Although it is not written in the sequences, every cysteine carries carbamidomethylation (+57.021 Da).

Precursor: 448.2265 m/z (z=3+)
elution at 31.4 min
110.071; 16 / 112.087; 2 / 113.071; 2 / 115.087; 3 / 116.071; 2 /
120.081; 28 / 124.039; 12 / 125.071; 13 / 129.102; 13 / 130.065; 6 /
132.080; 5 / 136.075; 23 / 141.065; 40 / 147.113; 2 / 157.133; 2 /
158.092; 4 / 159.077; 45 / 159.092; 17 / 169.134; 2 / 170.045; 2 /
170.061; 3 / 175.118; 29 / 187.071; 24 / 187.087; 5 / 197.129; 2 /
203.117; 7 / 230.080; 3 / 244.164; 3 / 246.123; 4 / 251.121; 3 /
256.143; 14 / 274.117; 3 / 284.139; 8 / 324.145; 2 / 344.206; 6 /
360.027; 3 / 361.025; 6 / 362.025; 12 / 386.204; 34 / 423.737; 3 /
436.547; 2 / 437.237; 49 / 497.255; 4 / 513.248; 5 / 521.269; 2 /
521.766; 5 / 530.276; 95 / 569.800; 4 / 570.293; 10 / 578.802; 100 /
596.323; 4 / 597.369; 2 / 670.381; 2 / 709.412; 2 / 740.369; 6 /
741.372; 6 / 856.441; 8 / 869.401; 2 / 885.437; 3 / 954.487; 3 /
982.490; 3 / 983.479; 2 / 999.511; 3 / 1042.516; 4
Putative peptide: GEPWGERGWLR
Confidence: high
Alternative assignments: none
Elemental formula: C61H87N19O16; Calculated mass: 1341.6578 Da; Precursor mass error: -0.1 ppm; Share of listed intensity explained: 63%; Bonds covered: 5 of 10; Protein: Cathepsin Z (CTSZ, Q9UBR2)
Annotated peaks: R-NH3 immonium 112.09; y1-NH3 158.09; a2 159.08; W immonium 159.09; y1 175.12; b2 187.07; int(PW-CO) 256.14; int(PW) 284.14; y5(2+) 344.21; y9(3+) 386.20; y7(2+) 437.24; y8-H2O(2+) 521.27; y8-NH3(2+) 521.77; y8(2+) 530.28; y9-H2O(2+) 569.80; y9-NH3(2+) 570.29; y9(2+) 578.80; y5-NH3 670.38; y7-NH3 856.44; y8-NH3 1042.52

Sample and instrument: Source organism: Homo sapiens. The study characterises the normal human urinary proteome and endogenous peptidome as a reference for biomarker discovery. Urine from six healthy individuals was separated by ultrafiltration into a protein fraction and an endogenous peptide fraction, which were each fractionated and analysed by LC-MS/MS in duplicate injections. Sample details: material: urine; clinical group: healthy; extract: protein fraction (ultrafiltration retentate, digested); fraction: fraction 7-9; method: LC-MS/MS, Q Exactive. Tandem mass spectra were obtained by HCD.